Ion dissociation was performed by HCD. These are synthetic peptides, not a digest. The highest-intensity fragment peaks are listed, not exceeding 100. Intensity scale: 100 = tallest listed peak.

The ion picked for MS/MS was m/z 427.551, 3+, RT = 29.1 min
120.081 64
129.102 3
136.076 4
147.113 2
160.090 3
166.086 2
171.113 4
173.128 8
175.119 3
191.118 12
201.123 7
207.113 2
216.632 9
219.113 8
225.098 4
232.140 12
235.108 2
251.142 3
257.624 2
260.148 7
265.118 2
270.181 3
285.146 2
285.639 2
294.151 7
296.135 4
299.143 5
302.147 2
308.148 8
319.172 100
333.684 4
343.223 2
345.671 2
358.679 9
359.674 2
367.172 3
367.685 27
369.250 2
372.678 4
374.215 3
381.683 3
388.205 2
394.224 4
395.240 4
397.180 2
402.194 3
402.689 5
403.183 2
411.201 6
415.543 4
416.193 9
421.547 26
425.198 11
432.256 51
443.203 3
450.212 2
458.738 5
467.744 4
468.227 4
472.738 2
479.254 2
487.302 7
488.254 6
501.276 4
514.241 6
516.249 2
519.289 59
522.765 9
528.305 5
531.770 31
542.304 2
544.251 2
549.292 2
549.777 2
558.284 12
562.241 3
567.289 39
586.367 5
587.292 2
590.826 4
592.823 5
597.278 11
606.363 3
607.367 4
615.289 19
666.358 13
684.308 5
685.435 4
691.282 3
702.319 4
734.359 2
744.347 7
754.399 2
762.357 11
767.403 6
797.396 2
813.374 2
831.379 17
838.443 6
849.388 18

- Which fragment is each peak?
  y1 (175.119); y2 (232.140); y3 (319.172); y3(2+) (160.090); y4 (432.256); y4(2+) (216.632); y5 (519.289); y5(2+) (260.148); y6 (666.358); y6(2+) (333.684); y7 (767.403); y8 (838.443); y9(2+) (488.254); y10(2+) (531.770); y11(2+) (567.289); b2 (219.113); b4 (443.203); b5 (514.241); b5(2+) (257.624); b6 (615.289); b6(2+) (308.148); b7 (762.357); b7(2+) (381.683); b8 (849.388); b8(2+) (425.198); y3-NH3 (302.147); y5-H2O (501.276); y5-H2O(2+) (251.142); y10-H2O(2+) (522.765); y11-H2O(2+) (558.284); b6-H2O (597.278); b6-H2O(2+) (299.143); b7-H2O (744.347); b7-H2O(2+) (372.678); b8-H2O (831.379); b8-H2O(2+) (416.193); b9-H2O(2+) (472.738); b10-H2O(2+) (516.249); a2 (191.118); a6 (587.292); a7 (734.359); precursor-H2O(3+) (421.547); SL-CO internal (173.128); SL internal (201.123); FS-CO internal (207.113); SH internal (225.098); FS internal (235.108); ASH internal (296.135); ASHA internal (367.172); SHAT internal (397.180); imm F (120.081)

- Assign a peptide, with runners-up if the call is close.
  FASHATFSLSGR (confident, 99%)

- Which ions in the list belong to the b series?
  b2, b4, b5, b6, b7 and b8.

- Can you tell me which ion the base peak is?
  mz=319.172; ion=y3; description=the last 3 residues (SGR), charge 1+